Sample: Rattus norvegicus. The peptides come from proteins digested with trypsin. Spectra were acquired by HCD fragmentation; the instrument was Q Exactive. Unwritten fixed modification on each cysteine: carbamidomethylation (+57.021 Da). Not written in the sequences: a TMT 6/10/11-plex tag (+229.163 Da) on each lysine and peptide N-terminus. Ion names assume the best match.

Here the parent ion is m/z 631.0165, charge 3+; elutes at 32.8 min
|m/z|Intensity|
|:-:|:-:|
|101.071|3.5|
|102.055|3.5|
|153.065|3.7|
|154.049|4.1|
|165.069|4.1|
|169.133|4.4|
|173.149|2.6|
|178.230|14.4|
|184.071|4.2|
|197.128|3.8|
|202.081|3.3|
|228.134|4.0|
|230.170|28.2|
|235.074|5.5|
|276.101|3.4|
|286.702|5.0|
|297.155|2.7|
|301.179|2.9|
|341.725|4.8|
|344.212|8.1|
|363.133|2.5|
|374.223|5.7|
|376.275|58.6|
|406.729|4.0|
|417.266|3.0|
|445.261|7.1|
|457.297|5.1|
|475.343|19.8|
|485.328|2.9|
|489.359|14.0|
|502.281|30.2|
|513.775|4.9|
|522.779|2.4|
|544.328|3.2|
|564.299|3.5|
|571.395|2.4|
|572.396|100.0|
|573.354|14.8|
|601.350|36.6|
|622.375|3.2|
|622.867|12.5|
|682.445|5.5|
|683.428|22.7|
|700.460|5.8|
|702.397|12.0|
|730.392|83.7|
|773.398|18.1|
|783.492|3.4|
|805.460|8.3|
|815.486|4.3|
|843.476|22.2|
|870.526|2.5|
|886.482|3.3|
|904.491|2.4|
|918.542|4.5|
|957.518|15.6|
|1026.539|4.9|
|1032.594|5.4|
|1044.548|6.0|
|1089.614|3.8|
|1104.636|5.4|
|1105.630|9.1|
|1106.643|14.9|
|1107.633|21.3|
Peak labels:
* 101.071 = imm(Q)
* 102.055 = imm(E)
* 169.133 = int. PV-CO
* 184.071 = int. NS-H2O
* 197.128 = int. PV
* 202.081 = int. NS
* 228.134 = int. LN
* 230.170 = tag ion
* 235.074 = int. SM[Oxidation]
* 276.101 = int. M[Oxidation]Q
* 286.702 = y3²⁺
* 363.133 = int. SM[Oxidation]Q
* 374.223 = b2
* 376.275 = y1
* 417.266 = a3
* 445.261 = b3
* 475.343 = y2
* 502.281 = b4
* 572.396 = y3
* 573.354 = a5
* 601.350 = b5
* 682.445 = y4-H2O
* 683.428 = y4-NH3
* 700.460 = y4
* 702.397 = a6
* 730.392 = b6
* 783.492 = y5-CH4SO
* 815.486 = a7
* 843.476 = b7
* 870.526 = y6-CH4SO
* 957.518 = b8
* 1026.539 = b9-H2O
* 1044.548 = b9
Top hit: GSAGVELNSM[Oxidation]QPVK [99%]
Modified residues: oxidation on M10; Chemical formula: C75[13C]8H141N19[15N]2O26S; Precursor mass error: -0.5 ppm; Explained intensity: 73%; From protein: Solute carrier family 2, facilitated glucose transporter member 3 (Slc2a3, Q07647); Residues the ladder does not order: G1-S2